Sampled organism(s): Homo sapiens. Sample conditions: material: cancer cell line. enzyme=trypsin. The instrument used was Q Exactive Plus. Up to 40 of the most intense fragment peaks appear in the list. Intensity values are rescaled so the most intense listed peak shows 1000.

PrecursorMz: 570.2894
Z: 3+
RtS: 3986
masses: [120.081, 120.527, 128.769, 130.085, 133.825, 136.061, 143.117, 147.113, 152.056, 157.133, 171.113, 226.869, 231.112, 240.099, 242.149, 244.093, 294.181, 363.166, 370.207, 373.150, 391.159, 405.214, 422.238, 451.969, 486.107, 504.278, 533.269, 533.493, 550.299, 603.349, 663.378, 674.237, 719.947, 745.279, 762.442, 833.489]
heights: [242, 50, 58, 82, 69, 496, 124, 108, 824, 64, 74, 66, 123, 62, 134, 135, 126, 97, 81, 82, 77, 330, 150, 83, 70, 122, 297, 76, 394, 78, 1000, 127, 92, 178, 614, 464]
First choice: EFNEDGALAVLQQFK
How sure: 0.99
Modified residues: none; Precursor error: -0.3 ppm; Intensity explained: 68%; Bond coverage: 8 of 14; Species: Homo sapiens; Order taken from the database: E1-N3, E4-L8
Explained peaks: y1 (147.113) | y2 (294.181) | y3 (422.238) | y4 (550.299) | y5 (663.378) | y6 (762.442) | y7 (833.489) | b3 (391.159) | y1-NH3 (130.085) | y3-NH3 (405.214) | y4-NH3 (533.269) | b3-H2O (373.150) | b6-H2O (674.237) | b7-H2O (745.279) | a3 (363.166) | internal AV-CO (143.117) | internal AV (171.113) | internal LQ (242.149) | internal NE (244.093) | internal LQQ (370.207) | F immonium (120.081)